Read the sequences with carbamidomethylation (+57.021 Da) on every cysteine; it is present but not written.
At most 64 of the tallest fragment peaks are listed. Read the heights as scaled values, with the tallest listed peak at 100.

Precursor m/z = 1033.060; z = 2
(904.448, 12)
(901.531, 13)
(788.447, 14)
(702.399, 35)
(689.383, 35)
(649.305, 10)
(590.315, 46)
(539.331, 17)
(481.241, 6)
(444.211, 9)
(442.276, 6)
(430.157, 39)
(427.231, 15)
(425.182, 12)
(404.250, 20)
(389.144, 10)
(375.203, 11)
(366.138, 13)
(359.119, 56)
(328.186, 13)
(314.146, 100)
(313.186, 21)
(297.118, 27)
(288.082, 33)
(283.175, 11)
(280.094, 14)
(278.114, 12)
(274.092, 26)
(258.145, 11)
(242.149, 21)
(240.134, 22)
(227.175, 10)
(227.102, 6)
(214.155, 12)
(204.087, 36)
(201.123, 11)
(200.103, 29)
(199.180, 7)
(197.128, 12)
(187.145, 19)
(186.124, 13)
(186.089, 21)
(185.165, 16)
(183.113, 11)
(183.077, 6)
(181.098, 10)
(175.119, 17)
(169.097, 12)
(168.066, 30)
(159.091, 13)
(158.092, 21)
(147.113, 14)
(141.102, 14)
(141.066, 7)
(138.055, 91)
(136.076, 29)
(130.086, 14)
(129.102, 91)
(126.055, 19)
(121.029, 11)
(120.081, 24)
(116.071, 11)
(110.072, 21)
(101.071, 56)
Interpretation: NAQLAQYNFILVVGEKEK as its M+1 isotope
Probability correct: 0.90
Modifications: none; Chemical formula: C94H150N24O28; Calculated monoisotopic mass: 2063.1051 Da; Explained intensity: 43%; Bond coverage: 9 of 17; Measured neutral mass: 2064.105 Da (M+1 peak); Order not fixed by the main ion series: N1-A2, A5-I10, G14-E15, K16-E17
Peaks accounted for: imm. Q (101.071); imm. F (120.081); y1-H2O (129.102); y1-NH3 (130.086); imm. Y (136.076); y1 (147.113); a2 (158.092); b2 (186.089); y2-H2O (258.145); b3-NH3 (297.118); int AQL (313.186); b3 (314.146); int NFI (375.203); y3 (404.250); int YNF (425.182); b4 (427.231); int GEKE (444.211); b5-NH3 (481.241); y5 (590.315); y6 (689.383); y7 (788.447); y8 (901.531)

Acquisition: The sample under study is from Homo sapiens. Conditions of this sample: strain: HUVEC (primary human umbilical vein endothelial cells); material: endothelial cells; treatment: interleukin 1-beta; extract: cytoplasmic fraction; method: Q Exactive, data-dependent acquisition, label-free. Enzymatic digestion was performed using trypsin. Fragmentation by HCD.